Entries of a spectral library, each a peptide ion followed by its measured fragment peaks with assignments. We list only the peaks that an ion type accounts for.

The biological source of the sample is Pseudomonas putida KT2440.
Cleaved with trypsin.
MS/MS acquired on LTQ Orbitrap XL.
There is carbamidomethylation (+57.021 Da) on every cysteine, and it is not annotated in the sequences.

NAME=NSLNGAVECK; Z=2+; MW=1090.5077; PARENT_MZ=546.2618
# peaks
84.081 <178> "imm K-NH3"
86.097 <809> "imm L/I"
87.056 <114> "a1"
129.102 <1000> "y1-H2O"
147.113 <48> "y1"
174.087 <350> "a2"
202.082 <448> "b2"
297.155 <184> "b3-H2O"
307.143 <418> "y2"
315.165 <181> "b3"
418.177 <43> "y3-H2O"
436.186 <166> "y3"
535.257 <153> "y4"
663.313 <224> "y6"
777.356 <527> "y7"
890.438 <123> "y8"
Confidence: very high

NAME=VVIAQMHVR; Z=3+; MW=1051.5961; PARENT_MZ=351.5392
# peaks
84.045 <79> "imm Q-NH3"
86.097 <1000> "imm L/I"
101.071 <46> "imm Q"
110.072 <151> "imm H"
157.133 <138> "IA-CO internal"
171.149 <586> "a2"
175.118 <156> "y1"
185.127 <51> "IA internal"
199.143 <80> "b2"
327.165 <54> "y5-NH3++"
371.194 <160> "y6++"
411.247 <80> "y3"
427.739 <22> "y7++"
542.285 <149> "y4"
670.345 <135> "y5"
741.381 <259> "y6"
Confidence: very high

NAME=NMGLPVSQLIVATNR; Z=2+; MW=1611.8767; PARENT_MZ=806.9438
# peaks
169.133 <27> "PV-CO internal"
197.128 <11> "PV internal"
218.094 <74> "a2"
246.090 <644> "b2"
303.111 <630> "b3"
388.202 <42> "a4"
416.196 <65> "b4"
461.245 <72> "y4"
560.316 <72> "y5"
599.349 <149> "y11++"
673.398 <67> "y6"
786.483 <44> "y7"
1001.574 <149> "y9"
1197.690 <1000> "y11"
1367.785 <68> "y13"
Confidence: very high

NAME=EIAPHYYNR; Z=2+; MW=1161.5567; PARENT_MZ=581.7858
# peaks
86.097 <567> "imm L/I"
110.072 <698> "imm H"
157.134 <248> "IA-CO internal"
175.118 <349> "y1"
185.129 <226> "IA internal"
215.139 <590> "a2"
235.119 <203> "PH internal"
243.133 <161> "b2"
301.131 <58> "HY internal"
376.678 <744> "y5++"
425.204 <1000> "y6++"
452.221 <54> "y3"
460.723 <210> "y7++"
572.776 <346> "parent-H2O++"
615.288 <457> "y4"
752.345 <58> "y5"
849.403 <675> "y6"
920.435 <199> "y7"
Confidence: very high